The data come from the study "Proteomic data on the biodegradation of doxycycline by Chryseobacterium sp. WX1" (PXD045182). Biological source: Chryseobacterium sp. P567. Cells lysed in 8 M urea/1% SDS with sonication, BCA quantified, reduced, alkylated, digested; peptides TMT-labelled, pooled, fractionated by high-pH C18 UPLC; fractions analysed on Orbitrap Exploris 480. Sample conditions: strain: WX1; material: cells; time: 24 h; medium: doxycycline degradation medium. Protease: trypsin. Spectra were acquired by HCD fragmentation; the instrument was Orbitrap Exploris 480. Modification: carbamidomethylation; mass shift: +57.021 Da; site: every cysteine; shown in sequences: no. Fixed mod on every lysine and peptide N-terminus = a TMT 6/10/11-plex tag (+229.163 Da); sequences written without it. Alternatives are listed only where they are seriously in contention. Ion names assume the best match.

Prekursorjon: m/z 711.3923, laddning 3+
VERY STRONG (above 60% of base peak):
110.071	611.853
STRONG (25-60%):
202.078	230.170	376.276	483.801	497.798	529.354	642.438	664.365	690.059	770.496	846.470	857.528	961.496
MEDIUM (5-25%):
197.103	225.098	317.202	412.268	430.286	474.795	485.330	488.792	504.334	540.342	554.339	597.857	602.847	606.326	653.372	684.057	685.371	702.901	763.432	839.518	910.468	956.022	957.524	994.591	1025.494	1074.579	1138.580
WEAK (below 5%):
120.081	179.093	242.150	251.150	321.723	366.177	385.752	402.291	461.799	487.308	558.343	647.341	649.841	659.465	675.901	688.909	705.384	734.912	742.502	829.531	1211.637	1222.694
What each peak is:
m/z 110.071: Imm-H
m/z 611.853: b9²⁺
m/z 857.528: b6
m/z 664.365: y3
m/z 961.496: y6-CH4SO
m/z 529.354: b3
m/z 230.170: cleaved tag
m/z 770.496: b5
m/z 690.059: precursor-CH4SO³⁺
m/z 642.438: b4
m/z 497.798: b7²⁺
m/z 376.276: y1
m/z 846.470: y5-CH4SO
m/z 1074.579: y7-CH4SO
m/z 763.432: y4
m/z 839.518: b6-H2O
m/z 504.334: y2
m/z 488.792: b7-H2O²⁺
m/z 685.371: b10²⁺
m/z 554.339: b8²⁺
m/z 430.286: b2
m/z 1025.494: y6
m/z 197.103: int(SH-CO)
m/z 225.098: int(SH)
m/z 317.202: b1
m/z 910.468: y5
m/z 1138.580: y7
m/z 602.847: b9-H2O²⁺
m/z 994.591: b7
m/z 742.502: a5
m/z 829.531: a6
m/z 251.150: int(HL)
m/z 402.291: a2
m/z 242.150: int(LQ)
m/z 1211.637: y8-CH4SO
m/z 487.308: y2-NH3
m/z 366.177: int(HLD)
m/z 705.384: precursor-H2O³⁺
m/z 1222.694: b9
m/z 647.341: y3-NH3
Candidates: {"SIVLQSHLDM[+15.9949]VCQK": "99%"}
Modifications: oxidation on M10
Formula: C86[13C]8H160N22[15N]2O27S2
Calculated mass: 2131.1535 Da
Mass error: +0.7 ppm
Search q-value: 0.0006
Neutral mass: 2131.155 Da
Residues the ladder does not order: none